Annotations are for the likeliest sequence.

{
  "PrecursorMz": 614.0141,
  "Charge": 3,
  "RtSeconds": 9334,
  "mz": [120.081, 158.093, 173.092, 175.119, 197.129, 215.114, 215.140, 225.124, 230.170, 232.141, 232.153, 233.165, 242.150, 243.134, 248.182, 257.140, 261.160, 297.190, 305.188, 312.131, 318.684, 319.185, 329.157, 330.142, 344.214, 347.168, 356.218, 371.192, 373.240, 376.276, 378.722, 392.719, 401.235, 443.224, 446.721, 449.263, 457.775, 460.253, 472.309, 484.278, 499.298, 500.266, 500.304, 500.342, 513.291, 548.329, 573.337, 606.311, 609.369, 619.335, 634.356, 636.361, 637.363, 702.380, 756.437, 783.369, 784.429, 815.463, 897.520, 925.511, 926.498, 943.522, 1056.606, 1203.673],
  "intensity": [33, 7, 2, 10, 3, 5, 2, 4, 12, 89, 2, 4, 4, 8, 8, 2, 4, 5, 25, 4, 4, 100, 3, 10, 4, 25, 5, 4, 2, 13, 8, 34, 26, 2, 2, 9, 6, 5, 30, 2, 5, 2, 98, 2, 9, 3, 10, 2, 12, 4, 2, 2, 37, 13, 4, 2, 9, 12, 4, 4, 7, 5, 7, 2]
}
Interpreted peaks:
y1	175.119
y2	232.141
y3	347.168
y4	460.253
y5	573.337
y6	702.380
y7	815.463
y8	943.522
y9	1056.606
y10	1203.673
b1	344.214
b2	401.235
b3	500.304
b4	637.363
b4(2+)	319.185
b5	784.429
b5(2+)	392.719
b6	897.520
b6(2+)	449.263
b7(2+)	513.291
b9(2+)	634.356
y1-17	158.093
y2-17	215.114
y3-18	329.157
y3-17	330.142
y4-17	443.224
y8-18	925.511
y8-17	926.498
a2	373.240
a3	472.309
a4	609.369
a5	756.437
int. LE-28	215.140
int. LE-18	225.124
int. FL-28	233.165
int. LQ	242.150
int. LE	243.134
int. FL	261.160
int. LEL	356.218
int. QLE	371.192
int. LQLE	484.278
imm(F)	120.081
cleaved tag	230.170
Call: (+229.16)-NGVHFLQLELIN(+0.98)GR
Confidence: 0.99
Modified residues: a TMT 6/10/11-plex tag on the N-terminus and deamidation on N12; Precursor mass error: -0.1 ppm; Backbone bonds with an ion: 13 of 13; Protein's organism: Homo sapiens; Observed mass: 1839.020 Da; Residues the ladder does not order: none

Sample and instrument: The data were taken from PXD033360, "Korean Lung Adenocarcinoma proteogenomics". Biological source: Homo sapiens. Experimental condition: material: lung tissue; clinical group: never-smoker lung adenocarcinoma without EGFR or ALK alteration; extract: tryptic peptides, high-pH reversed-phase fraction, global proteome; fraction: 4. Digest: trypsin. Run on Q Exactive, fragmented with HCD.